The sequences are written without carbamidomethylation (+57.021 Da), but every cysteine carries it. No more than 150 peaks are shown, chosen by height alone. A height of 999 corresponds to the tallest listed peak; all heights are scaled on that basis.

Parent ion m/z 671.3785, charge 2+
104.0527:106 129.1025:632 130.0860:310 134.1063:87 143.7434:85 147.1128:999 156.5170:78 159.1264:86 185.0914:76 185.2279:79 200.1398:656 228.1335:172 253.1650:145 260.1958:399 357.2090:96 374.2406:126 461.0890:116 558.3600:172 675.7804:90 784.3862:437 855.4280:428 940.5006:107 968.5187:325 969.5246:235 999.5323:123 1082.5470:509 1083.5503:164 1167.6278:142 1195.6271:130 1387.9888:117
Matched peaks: 147.1128 y1, 260.1958 y2, 374.2406 y3, 558.3600 y5, 784.3862 b7, 855.4280 b8, 968.5187 b9, 1082.5470 b10, 1195.6271 b11, 129.1025 y1-H2O, 130.0860 y1-NH3, 357.2090 y3-NH3, 253.1650 b2-NH3, 200.1398 internal-LN-CO, 228.1335 internal-LN, 969.5246 b9 13C, 1083.5503 b10 13C
Top hit: IRGVENDALNLK
Confidence: 90%
Calculated mass: 1340.7412 Da
Mass error: +0.9 ppm
Intensity explained: 82%
Protein: UDP-N-acetylglucosamine 1-carboxyvinyltransferase (murA, P56189)
Taxon: Helicobacter pylori
Order not fixed by the main ion series: I1-D7

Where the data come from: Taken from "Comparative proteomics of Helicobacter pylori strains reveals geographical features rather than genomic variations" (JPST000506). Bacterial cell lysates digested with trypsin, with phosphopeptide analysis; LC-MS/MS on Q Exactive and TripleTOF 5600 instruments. Recorded for this sample: organism: Helicobacter pylori. The digesting enzyme was trypsin.